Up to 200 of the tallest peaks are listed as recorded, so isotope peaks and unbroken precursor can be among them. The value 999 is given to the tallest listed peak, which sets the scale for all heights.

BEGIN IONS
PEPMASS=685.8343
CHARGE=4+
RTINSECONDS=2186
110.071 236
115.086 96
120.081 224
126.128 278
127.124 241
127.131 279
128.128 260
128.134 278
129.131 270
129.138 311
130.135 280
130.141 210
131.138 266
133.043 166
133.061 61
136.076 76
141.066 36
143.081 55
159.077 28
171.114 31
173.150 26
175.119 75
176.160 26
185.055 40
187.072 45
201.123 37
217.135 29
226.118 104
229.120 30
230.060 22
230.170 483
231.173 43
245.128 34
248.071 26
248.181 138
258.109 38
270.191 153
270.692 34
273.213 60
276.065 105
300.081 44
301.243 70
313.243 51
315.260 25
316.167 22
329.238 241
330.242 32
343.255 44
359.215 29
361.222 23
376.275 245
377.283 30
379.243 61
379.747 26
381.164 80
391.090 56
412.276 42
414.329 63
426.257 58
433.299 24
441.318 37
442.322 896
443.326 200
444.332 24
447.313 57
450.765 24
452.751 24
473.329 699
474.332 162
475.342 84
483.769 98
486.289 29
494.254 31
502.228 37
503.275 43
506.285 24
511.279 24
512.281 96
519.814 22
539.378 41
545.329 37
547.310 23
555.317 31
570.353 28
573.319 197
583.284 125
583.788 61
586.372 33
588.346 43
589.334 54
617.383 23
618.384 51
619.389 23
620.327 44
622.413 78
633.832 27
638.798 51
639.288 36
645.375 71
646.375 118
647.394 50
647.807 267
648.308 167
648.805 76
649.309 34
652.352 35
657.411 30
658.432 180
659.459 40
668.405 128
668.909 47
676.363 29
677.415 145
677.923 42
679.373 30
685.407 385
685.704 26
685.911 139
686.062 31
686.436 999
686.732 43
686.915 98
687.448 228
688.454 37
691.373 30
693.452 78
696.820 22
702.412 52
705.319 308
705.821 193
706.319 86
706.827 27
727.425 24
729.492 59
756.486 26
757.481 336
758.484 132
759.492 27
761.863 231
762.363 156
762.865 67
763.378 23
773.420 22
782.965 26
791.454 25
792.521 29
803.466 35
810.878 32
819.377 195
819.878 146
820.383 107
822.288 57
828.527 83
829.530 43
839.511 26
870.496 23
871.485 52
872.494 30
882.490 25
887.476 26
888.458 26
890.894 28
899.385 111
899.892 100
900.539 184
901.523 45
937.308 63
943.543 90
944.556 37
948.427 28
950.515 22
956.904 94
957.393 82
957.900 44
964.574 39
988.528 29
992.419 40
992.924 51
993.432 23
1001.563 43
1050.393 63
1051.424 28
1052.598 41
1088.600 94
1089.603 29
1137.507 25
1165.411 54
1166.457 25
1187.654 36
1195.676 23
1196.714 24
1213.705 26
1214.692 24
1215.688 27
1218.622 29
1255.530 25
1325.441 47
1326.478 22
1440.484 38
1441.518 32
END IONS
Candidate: (+229.16)-VIPFAADC(+57.02)DLDEC(+57.02)TC(+57.02)RDPK(+229.16)
Assignment confidence: secure, 99%
Modified residues: a TMT 6/10/11-plex tag on the N-terminus, carbamidomethylation on C8, carbamidomethylation on C13, carbamidomethylation on C15 and a TMT 6/10/11-plex tag on K19 | Precursor error: +0.3 ppm | Bond coverage: 15 of 18 | Species: Homo sapiens | Observed mass: 2739.308 Da | Stretches of unproven order: F4-A5, C15-D17
Explained peaks: 115.09 AA-CO internal; 120.08 imm. F; 126.13 tag reporter; 127.12 tag reporter; 127.13 tag reporter; 128.13 tag reporter; 128.13 tag reporter; 129.13 tag reporter; 129.14 tag reporter; 130.14 tag reporter; 130.14 tag reporter; 131.14 tag reporter; 133.04 imm. C(cam); 143.08 AA internal; 159.08 AD-CO internal; 187.07 AD internal; 201.12 DL-CO internal; 217.14 PF-CO internal; 229.12 DL internal; 230.17 whole tag; 231.17 whole tag 13C; 245.13 PF internal; 248.07 DC(+57.02)-CO internal; 258.11 AAD internal; 276.07 DC(+57.02) internal; 301.24 a_1; 316.17 PFA internal; 329.24 b_1; 330.24 b_1 13C; 376.28 y_1; 391.09 DC(+57.02)D internal; 414.33 a_2; 442.32 b_2; 443.33 b_2 13C; 444.33 b_2 13C2; 452.75 y_5 2+; 473.33 y_2; 474.33 y_2 13C; 502.23 PFAAD internal; 503.28 y_6 2+; 539.38 b_3; 583.28 y_7 2+; 583.79 y_7 2+ 13C; 638.80 y_8-H2O 2+; 639.29 y_8-NH3 2+; 647.81 y_8 2+; 648.31 y_8 2+ 13C; 648.81 y_8 2+ 13C2; 649.31 y_8 2+ 13C3; 705.32 y_9 2+; 705.82 y_9 2+ 13C; 706.32 y_9 2+ 13C2; 727.43 y_4-NH3; 757.48 b_5; 758.48 b_5 13C; 759.49 b_5 13C2; 761.86 y_10 2+; 762.36 y_10 2+ 13C; 762.87 y_10 2+ 13C2; 819.38 y_11 2+; 819.88 y_11 2+ 13C; 820.38 y_11 2+ 13C2; 899.39 y_12 2+; 899.89 y_12 2+ 13C; 943.54 b_7; 956.90 y_13 2+; 992.42 y_14 2+; 992.92 y_14 2+ 13C; 993.43 y_14 2+ 13C2

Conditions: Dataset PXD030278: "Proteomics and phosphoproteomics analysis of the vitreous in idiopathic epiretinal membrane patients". Material from Homo sapiens was analysed. Conditions of this sample: material: vitreous humor. For digestion, trypsin was used. Instrument = Orbitrap Exploris 480; fragmentation = HCD.